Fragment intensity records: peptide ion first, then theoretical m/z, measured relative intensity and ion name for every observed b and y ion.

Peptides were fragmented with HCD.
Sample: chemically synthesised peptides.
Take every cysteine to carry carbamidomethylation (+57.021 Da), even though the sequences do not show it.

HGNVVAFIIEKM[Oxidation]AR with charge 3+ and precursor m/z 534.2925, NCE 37
175.119 / 17% y1
195.088 / 19% b2
246.156 / 7% y2
254.137 / 14% b5(2+)
289.656 / 11% b6(2+)
309.131 / 19% b3
325.668 / 3% y5(2+)
382.210 / 10% y6(2+)
393.191 / 10% y3
408.199 / 62% b4
438.752 / 5% y7(2+)
507.267 / 37% b5
512.286 / 2% y8(2+)
521.286 / 28% y4
547.805 / 2% y9(2+)
578.305 / 100% b6
597.339 / 2% y10(2+)
650.329 / 43% y5
725.373 / 62% b7
763.413 / 40% y6
838.457 / 15% b8
876.497 / 9% y7
951.541 / 2% b9
1023.566 / 4% y8
1094.603 / 4% y9
1193.671 / 2% y10

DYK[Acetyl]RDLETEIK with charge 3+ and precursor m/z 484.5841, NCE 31
147.113 / 35% y1
245.647 / 1% y4(2+)
260.197 / 48% y2
279.098 / 6% b2
303.156 / 4% b4(2+)
360.669 / 8% b5(2+)
389.239 / 4% y3
417.211 / 2% b6(2+)
449.203 / 4% b3
490.287 / 32% y4
502.275 / 24% y8(2+)
532.256 / 2% b8(2+)
587.327 / 100% y9(2+)
605.304 / 7% b4
619.330 / 28% y5
668.859 / 13% y10(2+)
720.331 / 21% b5
732.414 / 4% y6
833.415 / 8% b6
847.441 / 4% y7
962.458 / 4% b7
1192.548 / 4% b9

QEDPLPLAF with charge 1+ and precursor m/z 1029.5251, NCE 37
166.086 / 30% y1
237.123 / 41% y2
258.108 / 42% b2
350.207 / 11% y3
373.135 / 100% b3
447.260 / 78% y4
470.188 / 52% b4
583.272 / 23% b5

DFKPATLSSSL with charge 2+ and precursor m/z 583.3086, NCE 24
132.102 / 35% y1
219.134 / 100% y2
263.103 / 16% b2
306.166 / 30% y3
387.213 / 14% b7(2+)
391.198 / 13% b3
393.198 / 22% y4
430.729 / 31% b8(2+)
474.245 / 2% b9(2+)
506.282 / 13% y5
517.761 / 5% b10(2+)
525.795 / 2% y10(2+)
559.287 / 12% b5
607.330 / 6% y6
660.335 / 23% b6
773.419 / 53% b7
775.420 / 47% y8
860.451 / 42% b8
903.515 / 23% y9
947.483 / 40% b9
1034.515 / 24% b10

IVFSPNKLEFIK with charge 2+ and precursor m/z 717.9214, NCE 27
147.113 / 25% y1
213.160 / 62% b2
260.197 / 12% y2
360.228 / 12% b3
407.265 / 12% y3
447.260 / 6% b4
494.795 / 31% y8(2+)
538.311 / 31% y9(2+)
611.845 / 100% y10(2+)
661.379 / 38% y11(2+)
988.583 / 62% y8
1028.578 / 19% b9
1075.615 / 38% y9
1175.646 / 25% b10
1222.683 / 75% y10
1288.730 / 12% b11

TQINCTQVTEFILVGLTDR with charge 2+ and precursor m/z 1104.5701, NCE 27
175.119 / 10% y1
230.114 / 52% b2
343.198 / 14% b3
391.194 / 13% y3
457.241 / 9% b4
561.299 / 100% y5
617.271 / 11% b5
660.367 / 32% y6
773.452 / 53% y7
846.377 / 9% b7
886.536 / 21% y8
945.446 / 20% b8
1033.604 / 30% y9
1162.647 / 29% y10
1263.694 / 94% y11
1322.604 / 10% b11
1362.763 / 52% y12
1435.689 / 8% b12
1490.821 / 37% y13
1548.773 / 7% b13
1591.869 / 34% y14
1751.900 / 19% y15
1865.943 / 28% y16
1979.027 / 8% y17

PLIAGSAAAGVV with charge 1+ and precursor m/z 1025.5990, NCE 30
211.144 / 100% b2
324.228 / 80% b3
395.265 / 74% b4
452.287 / 34% b5
539.319 / 33% b6
610.356 / 58% b7
681.393 / 81% b8
752.430 / 56% b9
809.452 / 52% b10
908.520 / 31% b11

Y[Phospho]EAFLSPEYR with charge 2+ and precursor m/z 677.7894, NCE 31
175.119 / 8% y1
338.182 / 17% y2
373.080 / 79% b2
444.117 / 52% b3
564.278 / 59% y4
591.185 / 7% b4
651.310 / 100% y5
704.269 / 3% b5
764.394 / 73% y6
911.462 / 55% y7
982.499 / 55% y8

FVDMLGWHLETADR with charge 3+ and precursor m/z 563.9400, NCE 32
175.119 / 34% y1
247.144 / 25% b2
361.183 / 3% y3
362.171 / 27% b3
421.212 / 56% y7(2+)
462.231 / 16% y4
514.251 / 14% y8(2+)
542.762 / 37% y9(2+)
591.273 / 33% y5
599.304 / 45% y10(2+)
664.824 / 36% y11(2+)
665.318 / 22% b11(2+)
704.357 / 62% y6
722.338 / 100% y12(2+)
771.872 / 17% y13(2+)
841.416 / 63% y7
1027.496 / 24% y8
1084.517 / 43% y9
1197.601 / 3% y10

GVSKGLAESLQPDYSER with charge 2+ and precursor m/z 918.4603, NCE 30
157.097 / 8% b2
175.119 / 17% y1
244.129 / 6% b3
304.162 / 4% y2
372.224 / 8% b4
391.194 / 12% y3
429.246 / 19% b5
542.330 / 25% b6
554.257 / 52% y4
613.367 / 17% b7
669.284 / 4% y5
742.409 / 12% b8
766.337 / 100% y6
796.899 / 33% y14(2+)
829.441 / 6% b9
831.404 / 2% b16(2+)
840.415 / 33% y15(2+)
894.395 / 31% y7
942.525 / 10% b10
1007.479 / 17% y8
1070.584 / 17% b11
1094.511 / 42% y9
1223.554 / 38% y10
1282.664 / 4% b13
1294.591 / 54% y11
1407.675 / 15% y12
1464.697 / 56% y13
1679.823 / 2% y15

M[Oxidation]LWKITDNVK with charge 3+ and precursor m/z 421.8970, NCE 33
147.113 / 51% y1
246.181 / 14% y2
261.127 / 6% b2
288.653 / 3% y5(2+)
360.224 / 26% y3
395.220 / 3% b6(2+)
409.243 / 11% y7(2+)
447.206 / 18% b3
475.251 / 38% y4
502.282 / 7% y8(2+)
558.824 / 3% y9(2+)
559.289 / 5% b9(2+)
576.299 / 100% y5
688.385 / 2% b5
689.383 / 57% y6
817.478 / 19% y7

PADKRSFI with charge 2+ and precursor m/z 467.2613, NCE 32
132.102 / 6% y1
169.097 / 21% b2
279.170 / 3% y2
284.124 / 13% b3
284.664 / 2% b5(2+)
325.703 / 6% y5(2+)
328.180 / 1% b6(2+)
383.216 / 6% y6(2+)
401.714 / 18% b7(2+)
412.219 / 2% b4
418.735 / 19% y7(2+)
522.303 / 11% y4
568.320 / 2% b5
650.398 / 93% y5
655.352 / 1% b6
765.425 / 82% y6
802.421 / 4% b7
836.462 / 100% y7